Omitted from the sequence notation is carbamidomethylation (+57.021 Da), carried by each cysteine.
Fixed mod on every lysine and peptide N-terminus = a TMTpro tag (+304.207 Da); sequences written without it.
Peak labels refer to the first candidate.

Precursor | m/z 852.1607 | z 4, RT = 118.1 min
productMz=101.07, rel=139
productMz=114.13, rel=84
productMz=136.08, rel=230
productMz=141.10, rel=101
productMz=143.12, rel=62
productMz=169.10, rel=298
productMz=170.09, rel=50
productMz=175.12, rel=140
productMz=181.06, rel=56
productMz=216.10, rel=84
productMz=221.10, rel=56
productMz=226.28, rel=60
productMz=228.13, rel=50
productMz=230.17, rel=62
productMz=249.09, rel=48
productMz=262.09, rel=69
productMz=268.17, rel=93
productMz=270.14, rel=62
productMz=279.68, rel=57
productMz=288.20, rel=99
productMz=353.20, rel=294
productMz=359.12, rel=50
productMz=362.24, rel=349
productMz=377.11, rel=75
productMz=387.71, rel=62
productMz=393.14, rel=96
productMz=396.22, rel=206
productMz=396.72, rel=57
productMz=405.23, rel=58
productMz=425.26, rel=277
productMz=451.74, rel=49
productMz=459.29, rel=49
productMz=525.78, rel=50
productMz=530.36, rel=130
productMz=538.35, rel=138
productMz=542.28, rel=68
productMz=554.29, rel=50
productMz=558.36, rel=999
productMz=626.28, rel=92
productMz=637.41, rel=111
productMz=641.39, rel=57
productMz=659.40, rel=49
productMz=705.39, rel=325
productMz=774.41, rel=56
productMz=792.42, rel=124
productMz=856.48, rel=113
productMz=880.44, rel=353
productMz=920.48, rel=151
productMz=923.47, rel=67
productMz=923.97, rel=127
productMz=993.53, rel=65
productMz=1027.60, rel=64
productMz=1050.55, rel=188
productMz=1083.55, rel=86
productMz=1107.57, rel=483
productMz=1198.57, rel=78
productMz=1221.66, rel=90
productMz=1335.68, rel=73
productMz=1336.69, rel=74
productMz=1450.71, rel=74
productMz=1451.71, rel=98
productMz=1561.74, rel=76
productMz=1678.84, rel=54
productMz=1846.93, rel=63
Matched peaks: {"y1": 175.12, "y2": 288.20, "y3": 425.26, "y4": 538.35, "y5": 637.41, "y6": 880.44, "y7": 993.53, "y8": 1050.55, "y8^2": 525.78, "y9": 1107.57, "y9^2": 554.29, "y11": 1335.68, "y12": 1450.71, "y16^2": 923.47, "b1": 362.24, "b2": 459.29, "b3": 558.36, "b4": 705.39, "b5": 792.42, "b6": 920.48, "b7": 1083.55, "b8": 1198.57, "y13-NH3": 1561.74, "b4-CH4SO": 641.39, "b5-H2O": 774.41, "b6-CH4SO": 856.48, "a3": 530.36, "internal PA-CO": 141.10, "internal PA": 169.10, "internal SQ": 216.10, "internal M[+15.9949]T-CO": 221.10, "internal VQ": 228.13, "internal M[+15.9949]T": 249.09, "internal NM[+15.9949]": 262.09, "internal PAV": 268.17, "internal TPA": 270.14, "internal QDD": 359.12, "internal DNM[+15.9949]": 377.11, "internal YDN": 393.14, "internal PAVQ": 396.22, "internal PAVQDD": 626.28, "immonium Q": 101.07, "immonium Y": 136.08, "y16^2 M+1": 923.97, "y11 M+1": 1336.69, "y12 M+1": 1451.71}
Proposed peptides:
* GPVM[+15.9949]SQYDNM[+15.9949]TPAVQDDLGGIY[+79.9663]VIHLR (prob. 99%)
Modified residues: oxidation on M4, oxidation on M10 and phosphorylation on Y22
Monoisotopic mass: 3404.6107 Da
Precursor error: +0.9 ppm
Bond coverage: 20 of 26
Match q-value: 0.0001
Protein: Rho GTPase-activating protein 32 (ARHGAP32, A7KAX9)
Location: 1767-1793
Neutral mass: 3404.614 Da

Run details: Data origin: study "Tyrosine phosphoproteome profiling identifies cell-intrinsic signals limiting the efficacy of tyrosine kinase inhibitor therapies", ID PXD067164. The sample was prepared from Homo sapiens. Urea lysis, reduction/alkylation, trypsin digestion, C18 desalting, TMTpro labelling and pooling, anti-phosphotyrosine (4G10, PT-66) immunoprecipitation plus Fe-NTA enrichment; 140-min C18 nanoLC gradient, DDA on Orbitrap Exploris 480. Sample conditions: material: cultured cancer cells; medium: RPMI-1640 with 10% FBS; extract: phosphotyrosine peptide immunoprecipitation then Fe-NTA enrichment. Digestion enzyme: trypsin. Fragmentation by HCD; spectra measured on Orbitrap Exploris 480.